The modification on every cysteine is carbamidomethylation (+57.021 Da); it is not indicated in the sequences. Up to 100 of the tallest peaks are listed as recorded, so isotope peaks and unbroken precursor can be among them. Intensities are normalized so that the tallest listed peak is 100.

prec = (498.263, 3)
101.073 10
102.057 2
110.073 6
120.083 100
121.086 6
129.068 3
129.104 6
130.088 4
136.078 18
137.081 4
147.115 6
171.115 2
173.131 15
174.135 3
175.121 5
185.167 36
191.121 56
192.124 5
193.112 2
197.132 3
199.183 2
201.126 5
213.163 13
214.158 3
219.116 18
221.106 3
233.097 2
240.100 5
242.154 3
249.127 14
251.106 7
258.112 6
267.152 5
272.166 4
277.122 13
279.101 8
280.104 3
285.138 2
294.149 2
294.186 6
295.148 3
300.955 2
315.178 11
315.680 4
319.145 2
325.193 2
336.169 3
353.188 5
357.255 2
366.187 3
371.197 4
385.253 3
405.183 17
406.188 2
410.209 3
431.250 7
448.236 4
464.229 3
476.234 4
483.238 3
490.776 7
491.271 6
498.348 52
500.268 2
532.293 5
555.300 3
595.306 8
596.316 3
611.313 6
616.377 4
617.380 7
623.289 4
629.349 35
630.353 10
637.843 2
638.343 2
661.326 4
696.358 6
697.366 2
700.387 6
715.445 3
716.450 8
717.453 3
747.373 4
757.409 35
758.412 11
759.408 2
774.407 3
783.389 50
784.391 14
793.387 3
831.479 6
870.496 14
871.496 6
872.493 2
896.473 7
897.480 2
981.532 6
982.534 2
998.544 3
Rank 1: AFFEQLGAPTHFK (very high)
Calculated mass: 1491.7510 Da
Cleavages seen: 10 of 12
Residues whose order the peaks leave open: A1-F2, E4-Q5
Identified fragments:
- y1, 147.115
- y2, 294.186
- y3, 431.250
- y4, 532.293
- y5, 629.349
- y5^2+, 315.178
- y6, 700.387
- y7, 757.409
- y8, 870.496
- y11^2+, 637.843
- b2, 219.116
- b3, 366.187
- b5, 623.289
- y1-H2O, 129.104
- y1-NH3, 130.088
- y9-NH3, 981.532
- y9-H2O^2+, 490.776
- y9-NH3^2+, 491.271
- y10-H2O^2+, 555.300
- a2, 191.121
- int GA, 129.068
- int LG, 171.115
- int QL-CO, 214.158
- int EQ-H2O, 240.100
- int QL, 242.154
- int FE-CO, 249.127
- int EQ, 258.112
- int FF-CO, 267.152
- int FE, 277.122
- int HF, 285.138
- int FF, 295.148
- int PTH, 336.169
- int EQL-H2O, 353.188
- int EQL, 371.197
- int FEQ, 405.183
- int PTHF, 483.238
- imm(Q), 101.073
- imm(E), 102.057
- imm(H), 110.073
- imm(F), 120.083
- imm(F) iso1, 121.086
- a2 iso1, 192.124
- y5^2+ iso1, 315.680
- int FEQ iso1, 406.188
- y5 iso1, 630.353
- y11^2+ iso1, 638.343
- y7 iso1, 758.412
- y8 iso1, 871.496
- y8 iso2, 872.493
- y9-NH3 iso1, 982.534

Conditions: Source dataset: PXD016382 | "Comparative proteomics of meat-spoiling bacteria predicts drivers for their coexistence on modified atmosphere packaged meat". Sample details: material: bacterial cells; medium: meat simulation medium; time: exponential growth phase. Protease for the digest: trypsin. The fragmentation method was HCD, and the measurements were made on Q Exactive HF-X.